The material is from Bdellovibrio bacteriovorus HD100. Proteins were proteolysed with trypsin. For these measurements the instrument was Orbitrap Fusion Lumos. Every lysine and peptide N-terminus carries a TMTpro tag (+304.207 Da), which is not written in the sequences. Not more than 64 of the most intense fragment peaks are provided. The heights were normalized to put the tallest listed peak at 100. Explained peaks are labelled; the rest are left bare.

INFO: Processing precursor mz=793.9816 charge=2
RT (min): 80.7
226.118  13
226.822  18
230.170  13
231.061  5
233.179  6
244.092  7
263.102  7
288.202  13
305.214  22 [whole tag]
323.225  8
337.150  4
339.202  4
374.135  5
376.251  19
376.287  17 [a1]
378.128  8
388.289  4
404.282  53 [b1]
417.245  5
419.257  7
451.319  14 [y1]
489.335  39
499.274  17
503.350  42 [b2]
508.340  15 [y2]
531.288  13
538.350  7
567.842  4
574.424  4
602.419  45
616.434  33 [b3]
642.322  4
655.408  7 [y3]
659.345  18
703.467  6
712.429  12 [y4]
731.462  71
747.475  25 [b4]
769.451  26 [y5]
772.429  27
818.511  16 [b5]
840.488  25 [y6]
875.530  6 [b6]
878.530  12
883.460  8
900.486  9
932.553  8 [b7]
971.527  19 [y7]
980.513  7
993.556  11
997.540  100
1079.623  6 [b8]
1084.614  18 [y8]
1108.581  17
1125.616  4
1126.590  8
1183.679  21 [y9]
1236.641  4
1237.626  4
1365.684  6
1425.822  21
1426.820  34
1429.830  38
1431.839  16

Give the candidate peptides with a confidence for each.
VVLMAGGFGK (0.99)

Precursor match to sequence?
Expected m/z 793.9828; deviation -1.6 ppm.

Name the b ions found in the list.
b1, b2, b3, b4, b5, b6, b7 and b8.

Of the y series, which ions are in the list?
y1, y2, y3, y4, y5, y6, y7, y8 and y9.

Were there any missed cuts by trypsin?
Zero.